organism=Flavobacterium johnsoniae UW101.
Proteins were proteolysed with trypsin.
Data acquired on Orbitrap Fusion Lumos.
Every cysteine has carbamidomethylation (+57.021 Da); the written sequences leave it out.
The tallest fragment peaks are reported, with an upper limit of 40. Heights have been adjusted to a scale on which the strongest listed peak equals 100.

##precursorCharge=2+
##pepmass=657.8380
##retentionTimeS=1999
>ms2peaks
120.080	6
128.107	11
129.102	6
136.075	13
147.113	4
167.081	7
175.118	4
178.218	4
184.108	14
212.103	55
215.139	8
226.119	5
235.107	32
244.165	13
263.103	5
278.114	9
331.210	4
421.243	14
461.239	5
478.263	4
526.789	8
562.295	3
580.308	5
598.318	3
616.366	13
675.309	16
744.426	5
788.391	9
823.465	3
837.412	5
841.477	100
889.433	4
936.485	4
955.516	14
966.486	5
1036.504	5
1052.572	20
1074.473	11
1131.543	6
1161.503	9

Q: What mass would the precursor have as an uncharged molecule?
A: It is 1313.661 Da, since (m/z − 1.00728) × 2 gives that value.

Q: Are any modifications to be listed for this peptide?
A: Negative.

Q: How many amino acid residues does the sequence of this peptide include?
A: Number of residues: 12.

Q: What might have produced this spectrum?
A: DFPNPQGLTTPK
ID confidence: 0.99

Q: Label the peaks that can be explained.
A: 841.477 -> y(8); 212.103 -> internal-PN; 235.107 -> a(2); 1052.572 -> y(10); 184.108 -> internal-PN-CO; 421.243 -> y(8)++; 955.516 -> y(9); 244.165 -> y(2); 616.366 -> y(6); 526.789 -> y(10)++; 215.139 -> internal-LT; 120.080 -> imm. F; 129.102 -> y(1)-H2O; 744.426 -> y(7); 263.103 -> b(2); 226.119 -> internal-PQ; 478.263 -> y(9)++; 147.113 -> y(1); 823.465 -> y(8)-H2O; 598.318 -> internal-PQGLTT
Probably mixed in: YNFTIGGDDGVR (2+), giving 175.118 -> y(1); 278.114 -> b(2); 331.210 -> y(3); 675.309 -> y(7); 788.391 -> y(8); 889.433 -> y(9); 1036.504 -> y(10)